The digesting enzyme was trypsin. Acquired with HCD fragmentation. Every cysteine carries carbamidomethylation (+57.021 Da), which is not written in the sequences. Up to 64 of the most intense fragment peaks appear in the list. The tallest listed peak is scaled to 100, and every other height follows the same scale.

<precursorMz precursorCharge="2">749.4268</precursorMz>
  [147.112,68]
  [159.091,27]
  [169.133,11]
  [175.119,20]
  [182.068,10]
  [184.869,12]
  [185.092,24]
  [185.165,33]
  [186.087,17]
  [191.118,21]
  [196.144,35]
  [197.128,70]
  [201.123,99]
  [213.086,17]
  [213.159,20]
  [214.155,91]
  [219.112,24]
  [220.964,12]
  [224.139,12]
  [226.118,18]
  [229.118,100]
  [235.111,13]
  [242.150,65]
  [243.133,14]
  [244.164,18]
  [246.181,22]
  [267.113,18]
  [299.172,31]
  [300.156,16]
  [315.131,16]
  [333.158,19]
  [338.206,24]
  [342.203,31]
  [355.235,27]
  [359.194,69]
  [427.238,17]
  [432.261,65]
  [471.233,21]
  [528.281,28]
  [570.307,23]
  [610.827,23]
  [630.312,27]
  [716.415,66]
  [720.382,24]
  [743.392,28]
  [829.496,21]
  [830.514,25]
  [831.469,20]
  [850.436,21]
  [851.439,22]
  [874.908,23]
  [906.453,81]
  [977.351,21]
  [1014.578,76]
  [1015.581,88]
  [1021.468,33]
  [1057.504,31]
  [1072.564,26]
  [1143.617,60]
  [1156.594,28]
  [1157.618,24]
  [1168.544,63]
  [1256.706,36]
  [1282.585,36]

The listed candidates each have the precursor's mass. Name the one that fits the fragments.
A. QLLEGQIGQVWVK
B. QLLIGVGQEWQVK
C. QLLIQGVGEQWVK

A

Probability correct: 99%
Ion assignments:
147.11 → y1
246.18 → y2
432.26 → y3
716.42 → y6
829.50 → y7
1014.58 → y9
1143.62 → y10
1256.71 → y11
242.15 → b2
355.24 → b3
224.14 → b2-H2O
338.21 → b3-NH3
214.16 → a2
299.17 → internal GQI
300.16 → internal LEG
315.13 → internal EGQ
471.23 → internal GQVW
159.09 → W immonium
1015.58 → y9 13C